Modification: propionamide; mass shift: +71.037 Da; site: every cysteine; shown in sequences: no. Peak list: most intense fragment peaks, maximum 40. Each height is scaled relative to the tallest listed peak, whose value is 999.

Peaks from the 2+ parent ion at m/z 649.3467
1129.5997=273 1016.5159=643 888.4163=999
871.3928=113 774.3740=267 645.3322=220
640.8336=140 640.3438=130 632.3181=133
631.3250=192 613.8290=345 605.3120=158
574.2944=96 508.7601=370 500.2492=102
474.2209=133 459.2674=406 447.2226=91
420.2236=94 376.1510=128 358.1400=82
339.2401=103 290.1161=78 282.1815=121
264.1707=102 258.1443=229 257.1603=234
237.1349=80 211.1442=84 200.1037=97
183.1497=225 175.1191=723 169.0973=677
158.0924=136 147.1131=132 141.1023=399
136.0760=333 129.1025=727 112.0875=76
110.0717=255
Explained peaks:
y1: 175.1191
y4: 459.2674
y5: 574.2944
y6: 645.3322
y7: 774.3740
y8: 888.4163
y9: 1016.5159
y9++: 508.7601
y10: 1129.5997
y11++: 613.8290
b2: 169.0973
b3: 282.1815
y1-NH3: 158.0924
y8-NH3: 871.3928
y9-NH3++: 500.2492
y11-NH3++: 605.3120
b3-H2O: 264.1707
a2: 141.1023
precursor-H2O++: 640.3438
precursor-NH3++: 640.8336
int PI-CO: 183.1497
int PI: 211.1442
int PIK: 339.2401
imm(R-NH3): 112.0875
Putative IDs: {"APIKNEADNGLR": 0.99}
Modifications: none
Molecular formula: C54H92N18O19
Mass error: +0.2 ppm
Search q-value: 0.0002
Observed mass: 1296.679 Da
Order not fixed by the main ion series: N9-L11

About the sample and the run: Protein digestion was performed with trypsin. Which instrument? Q Exactive.